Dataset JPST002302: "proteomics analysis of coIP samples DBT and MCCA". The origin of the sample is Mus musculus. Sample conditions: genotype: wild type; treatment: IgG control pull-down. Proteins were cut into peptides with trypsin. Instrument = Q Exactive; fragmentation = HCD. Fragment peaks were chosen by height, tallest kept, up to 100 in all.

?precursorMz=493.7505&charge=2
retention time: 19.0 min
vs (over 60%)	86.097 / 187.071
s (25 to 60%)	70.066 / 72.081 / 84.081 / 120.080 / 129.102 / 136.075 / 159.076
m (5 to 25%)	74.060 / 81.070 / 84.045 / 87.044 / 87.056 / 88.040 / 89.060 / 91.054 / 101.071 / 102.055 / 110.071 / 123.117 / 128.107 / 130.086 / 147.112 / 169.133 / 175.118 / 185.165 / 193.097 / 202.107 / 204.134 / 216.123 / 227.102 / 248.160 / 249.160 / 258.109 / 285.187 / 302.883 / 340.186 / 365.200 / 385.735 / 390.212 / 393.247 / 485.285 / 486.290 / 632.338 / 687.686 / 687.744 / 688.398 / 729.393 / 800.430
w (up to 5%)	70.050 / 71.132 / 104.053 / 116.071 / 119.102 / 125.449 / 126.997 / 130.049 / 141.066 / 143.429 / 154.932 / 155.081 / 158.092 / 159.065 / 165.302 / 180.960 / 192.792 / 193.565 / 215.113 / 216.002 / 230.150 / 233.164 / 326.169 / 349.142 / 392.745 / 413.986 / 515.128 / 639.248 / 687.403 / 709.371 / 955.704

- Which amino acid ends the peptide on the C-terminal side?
  Residue: lysine (K).

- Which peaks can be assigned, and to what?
  70.066 = immonium P, 84.045 = immonium E-H2O, 84.081 = immonium K-NH3, 86.097 = immonium L/I, 88.040 = a1, 102.055 = immonium E, 129.102 = y1-H2O, 130.086 = y1-NH3, 147.112 = y1, 159.076 = a2, 187.071 = b2, 204.134 = y2, 258.109 = b3, 340.186 = int(PEI), 365.200 = y6²⁺, 390.212 = y3, 485.285 = y4-H2O, 632.338 = y5, 729.393 = y6, 800.430 = y7

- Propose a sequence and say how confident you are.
  DAAPEIWGK, probability 0.99

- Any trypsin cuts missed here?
  No site was missed.

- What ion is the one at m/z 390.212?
  The peak at m/z 390.212 belongs to y3, i.e. the last 3 residues (WGK), charge 1+.

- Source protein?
  Protein prune homolog 2 (Prune2, Q52KR3), residues 857 to 865.